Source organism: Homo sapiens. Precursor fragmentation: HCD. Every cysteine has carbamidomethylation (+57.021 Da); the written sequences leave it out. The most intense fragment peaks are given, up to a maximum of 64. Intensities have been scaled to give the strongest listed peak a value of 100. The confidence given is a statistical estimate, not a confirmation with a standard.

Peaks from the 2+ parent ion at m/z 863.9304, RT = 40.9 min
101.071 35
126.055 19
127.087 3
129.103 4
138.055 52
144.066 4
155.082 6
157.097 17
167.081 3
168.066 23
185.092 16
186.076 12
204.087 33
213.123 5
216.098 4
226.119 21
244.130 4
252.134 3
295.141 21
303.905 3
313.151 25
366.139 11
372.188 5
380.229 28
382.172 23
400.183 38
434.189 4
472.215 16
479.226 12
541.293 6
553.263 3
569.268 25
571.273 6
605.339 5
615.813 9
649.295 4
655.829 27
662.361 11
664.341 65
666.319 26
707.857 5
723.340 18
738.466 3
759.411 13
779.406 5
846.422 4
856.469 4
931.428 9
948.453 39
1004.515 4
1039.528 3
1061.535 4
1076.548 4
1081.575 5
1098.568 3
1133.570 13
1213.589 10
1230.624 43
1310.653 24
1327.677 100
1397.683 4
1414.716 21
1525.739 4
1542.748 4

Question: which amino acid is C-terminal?
N, asparagine.

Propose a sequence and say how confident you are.
SPQSPPGKPQGPPPQGGN, very strong, 99%

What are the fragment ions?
{"101.071": "immonium Q", "127.087": "int PG-28", "155.082": "int PG", "157.097": "a2", "167.081": "b2-18", "185.092": "b2", "216.098": "int QS", "226.119": "int PQ", "252.134": "int PPG", "295.141": "b3-18", "313.151": "b3", "372.188": "a4", "380.229": "int PPGK", "382.172": "b4-18", "400.183": "b4", "472.215": "y5", "479.226": "b5-18", "569.268": "y6", "605.339": "int PPGKPQ", "615.813": "y13(2+)", "649.295": "y7-17", "655.829": "y14-17(2+)", "664.341": "y14(2+)", "666.319": "y7", "707.857": "y15(2+)", "723.340": "y8", "779.406": "b8", "931.428": "y10-17", "948.453": "y10", "1004.515": "b10", "1061.535": "b11", "1076.548": "y11", "1133.570": "y12", "1213.589": "y13-17", "1230.624": "y13", "1310.653": "y14-17", "1327.677": "y14", "1397.683": "y15-17", "1414.716": "y15", "1525.739": "y16-17"}

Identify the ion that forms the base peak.
The ion y14 gives the peak at m/z 1327.677; it corresponds to the last 14 residues (PPGKPQGPPPQGGN), charge 1+.

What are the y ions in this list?
y5, y6, y7, y8, y10, y11, y12, y13, y14 and y15.